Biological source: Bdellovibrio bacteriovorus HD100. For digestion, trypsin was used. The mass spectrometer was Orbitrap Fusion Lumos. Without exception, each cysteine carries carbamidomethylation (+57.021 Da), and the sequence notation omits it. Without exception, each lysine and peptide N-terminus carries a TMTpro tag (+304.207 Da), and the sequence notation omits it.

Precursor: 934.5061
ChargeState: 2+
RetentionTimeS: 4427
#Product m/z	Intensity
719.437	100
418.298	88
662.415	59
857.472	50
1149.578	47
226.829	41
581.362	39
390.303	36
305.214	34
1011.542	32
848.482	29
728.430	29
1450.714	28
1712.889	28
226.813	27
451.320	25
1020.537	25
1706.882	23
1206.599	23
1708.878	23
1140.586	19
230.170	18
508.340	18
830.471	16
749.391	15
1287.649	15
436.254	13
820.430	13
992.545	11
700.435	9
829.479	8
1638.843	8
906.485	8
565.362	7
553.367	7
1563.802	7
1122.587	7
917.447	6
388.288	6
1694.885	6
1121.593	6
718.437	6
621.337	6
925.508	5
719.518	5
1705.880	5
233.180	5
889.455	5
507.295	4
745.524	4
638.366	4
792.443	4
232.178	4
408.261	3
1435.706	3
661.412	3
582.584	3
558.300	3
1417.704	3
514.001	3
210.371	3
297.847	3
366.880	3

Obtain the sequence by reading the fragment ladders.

A neutral mass of 1866.998 Da follows from the precursor at m/z 934.5061 with charge 2+.

y series read C-terminus first; origin at water plus a proton (19.018):
y1 451.320: +432.302 = K(+304.21)
y2 508.340: +57.020 = G
y3 565.362: +57.022 = G
y4 662.415: +97.053 = P
y5 719.437: +57.022 = G
y6 848.482: +129.045 = E
y7 1011.542: +163.060 = Y
y8 1140.586: +129.044 = E
y9 1287.649: +147.063 = F
y10 1450.714: +163.065 = Y
Step from the final y ion to the whole peptide (MH+): 417.29 = L/I with the terminal +304.21

Series: b; read from: N-terminus; start: a proton (1.007):
b1 418.298: +417.291 = L/I with the terminal +304.21
b2 581.362: +163.064 = Y
b3 728.430: +147.068 = F
b4 857.472: +129.042 = E
b5 1020.537: +163.065 = Y
b6 1149.578: +129.041 = E
b7 1206.599: +57.021 = G
b ion 1417.704: +211.105 = a gap (could be N + P, in either order)
Mass difference, last b ion to MH+ minus H2O: 432.29 = K(+304.21)

Match: IYFEYEGPGGK, calculated mass 1867.001 Da. The ladders do not distinguish L from I.

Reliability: 99%
Labelled peaks:
tag ion: 305.21
a1: 390.30
b1: 418.30
y1: 451.32
y2: 508.34
a2: 553.37
y3: 565.36
b2: 581.36
y4: 662.42
a3: 700.44
y5: 719.44
b3: 728.43
a4: 829.48
y6-H2O: 830.47
y6: 848.48
b4: 857.47
parent-H2O^2+: 925.51
a5: 992.55
y7: 1011.54
b5: 1020.54
y8: 1140.59
b6: 1149.58
b7: 1206.60
y9: 1287.65
b10: 1417.70
y10: 1450.71